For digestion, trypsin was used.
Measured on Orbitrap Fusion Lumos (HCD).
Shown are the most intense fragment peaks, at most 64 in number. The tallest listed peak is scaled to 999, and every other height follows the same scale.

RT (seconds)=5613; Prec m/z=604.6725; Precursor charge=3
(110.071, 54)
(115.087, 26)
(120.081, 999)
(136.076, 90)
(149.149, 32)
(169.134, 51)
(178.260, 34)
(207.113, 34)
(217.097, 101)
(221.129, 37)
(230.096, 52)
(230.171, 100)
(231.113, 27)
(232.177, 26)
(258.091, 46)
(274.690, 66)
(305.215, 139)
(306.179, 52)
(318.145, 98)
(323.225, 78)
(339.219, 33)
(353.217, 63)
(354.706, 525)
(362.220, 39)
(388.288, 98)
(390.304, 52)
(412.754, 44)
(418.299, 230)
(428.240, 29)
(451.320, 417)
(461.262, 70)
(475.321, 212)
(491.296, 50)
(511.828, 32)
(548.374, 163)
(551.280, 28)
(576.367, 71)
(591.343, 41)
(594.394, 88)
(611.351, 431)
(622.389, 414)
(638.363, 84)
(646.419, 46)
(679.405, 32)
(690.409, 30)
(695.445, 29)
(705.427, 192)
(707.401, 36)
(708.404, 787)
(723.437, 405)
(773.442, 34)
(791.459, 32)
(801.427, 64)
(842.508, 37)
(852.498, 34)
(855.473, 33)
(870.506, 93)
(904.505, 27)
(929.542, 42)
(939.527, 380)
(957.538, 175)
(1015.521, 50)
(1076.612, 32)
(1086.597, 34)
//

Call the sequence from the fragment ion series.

For precursor m/z 604.6725 and charge 3+: neutral mass 1810.996 Da.

From the C-terminus, the y series, with water plus one proton (19.018) as its origin:
y1 451.320: +432.302 = K(+304.21)
y2 611.351: +160.031 = C(+57.02)
y3 708.404: +97.053 = P
y4 855.473: +147.069 = F
End of the y ladder to MH+: 956.53 = an unresolved gap

Take a proton (1.007) as the start and read the b series from the N-terminus:
b1 418.299: +417.292 = L/I with the terminal +304.21
b2 475.321: +57.022 = G
b3 622.389: +147.068 = F
b4 723.437: +101.048 = T
b5 870.506: +147.069 = F
b6 957.538: +87.032 = S

The matched peptide is [TMTpro]-LGFTFSFPC[Carbamidomethyl]K[TMTpro], calculated mass 1810.994 Da. The steps do not tell L from I, so the letters chosen there are not shown by the ladders.

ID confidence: firm, 99%
Peak labels: [(451.32, "y1"), (611.35, "y2"), (306.18, "y2 2+"), (708.40, "y3"), (354.71, "y3 2+"), (855.47, "y4"), (428.24, "y4 2+"), (418.30, "b1"), (475.32, "b2"), (622.39, "b3"), (723.44, "b4"), (870.51, "b5"), (957.54, "b6"), (705.43, "b4-H2O"), (852.50, "b5-H2O"), (939.53, "b6-H2O"), (1086.60, "b7-H2O"), (390.30, "a1"), (594.39, "a3"), (695.45, "a4"), (842.51, "a5"), (929.54, "a6"), (230.10, "int. PC[Carbamidomethyl]-CO"), (258.09, "int. PC[Carbamidomethyl]"), (120.08, "F immonium"), (305.22, "cleaved tag")]